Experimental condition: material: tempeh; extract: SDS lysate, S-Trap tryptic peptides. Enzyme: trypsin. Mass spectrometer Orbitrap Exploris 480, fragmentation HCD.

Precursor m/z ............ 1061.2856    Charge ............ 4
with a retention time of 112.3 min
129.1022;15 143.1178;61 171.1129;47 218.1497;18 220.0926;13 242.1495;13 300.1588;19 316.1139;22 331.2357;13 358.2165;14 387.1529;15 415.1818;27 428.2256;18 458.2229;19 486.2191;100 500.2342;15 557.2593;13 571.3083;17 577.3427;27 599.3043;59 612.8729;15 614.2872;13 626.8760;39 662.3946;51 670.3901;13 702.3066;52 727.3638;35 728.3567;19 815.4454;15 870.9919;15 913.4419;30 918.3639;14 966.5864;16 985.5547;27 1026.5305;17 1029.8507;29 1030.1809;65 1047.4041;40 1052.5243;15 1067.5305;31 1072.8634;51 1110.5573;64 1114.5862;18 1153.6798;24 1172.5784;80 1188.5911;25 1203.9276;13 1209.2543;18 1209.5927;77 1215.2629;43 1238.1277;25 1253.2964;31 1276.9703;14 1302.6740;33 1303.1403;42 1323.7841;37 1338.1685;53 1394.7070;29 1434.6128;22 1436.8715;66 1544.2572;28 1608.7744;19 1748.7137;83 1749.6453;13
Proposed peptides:
#1 AVEDAIQWLEGNQLAEVDEFEDKQKELEGIC[Carbamidomethyl]NPIIAK (prob. 99%)
Molecular formula: C186H293N47O64S; Explained intensity: 54%; Backbone bonds with an ion: 19 of 36; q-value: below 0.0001; Precursor neutral mass: 4241.113 Da
Annotated peaks:
y1-H2O 129.1022
a2 143.1178
b2 171.1129
y2 218.1497
internal IQ 242.1495
b3 300.1588
internal EDA 316.1139
y3 331.2357
b4 415.1818
a5 458.2229
b5 486.2191
a6 571.3083
b6 599.3043
b7 727.3638
y7 815.4454
y15++ 870.9919
b8 913.4419
y9 985.5547
b9 1026.5305
y27+++ 1029.8507
y27+++ M+1 1030.1809
y28+++ 1072.8634
y29+++ 1110.5573
y10 1114.5862
y30+++ 1172.5784
y20++ 1188.5911
y31+++ 1215.2629
y21++ 1238.1277
y23++ 1338.1685
y24++ 1394.7070
y27++ 1544.2572